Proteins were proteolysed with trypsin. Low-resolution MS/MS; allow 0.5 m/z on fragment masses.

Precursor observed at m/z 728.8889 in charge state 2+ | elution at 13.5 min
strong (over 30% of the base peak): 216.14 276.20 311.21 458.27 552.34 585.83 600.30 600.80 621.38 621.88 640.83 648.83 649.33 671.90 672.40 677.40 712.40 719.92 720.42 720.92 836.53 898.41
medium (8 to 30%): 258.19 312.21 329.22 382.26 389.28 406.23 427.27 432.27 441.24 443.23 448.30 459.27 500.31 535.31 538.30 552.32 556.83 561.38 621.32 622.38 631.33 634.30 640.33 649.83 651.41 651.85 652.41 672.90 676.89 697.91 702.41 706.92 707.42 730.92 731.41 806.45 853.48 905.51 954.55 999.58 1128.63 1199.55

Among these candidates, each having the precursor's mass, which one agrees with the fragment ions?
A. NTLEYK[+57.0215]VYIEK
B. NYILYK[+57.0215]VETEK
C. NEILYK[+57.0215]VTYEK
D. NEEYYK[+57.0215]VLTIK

NTLEYK[+57.0215]VYIEK, option A.

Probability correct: 0.90
Identified fragments: 216.14 = b2 | 258.19 = y2-H2O | 276.20 = y2 | 311.21 = b3-H2O | 329.22 = b3 | 389.28 = y3 | 441.24 = b4-NH3 | 458.27 = b4 | 459.27 = b4 isotope | 500.31 = y7 2+ | 535.31 = y4-NH3 | 552.34 = y4 | 621.32 = b5 | 651.41 = y5 | 671.90 = y10 2+ | 719.92 = prec-H2O 2+ | 806.45 = b6 | 836.53 = y6 | 905.51 = b7 | 999.58 = y7 | 1128.63 = y8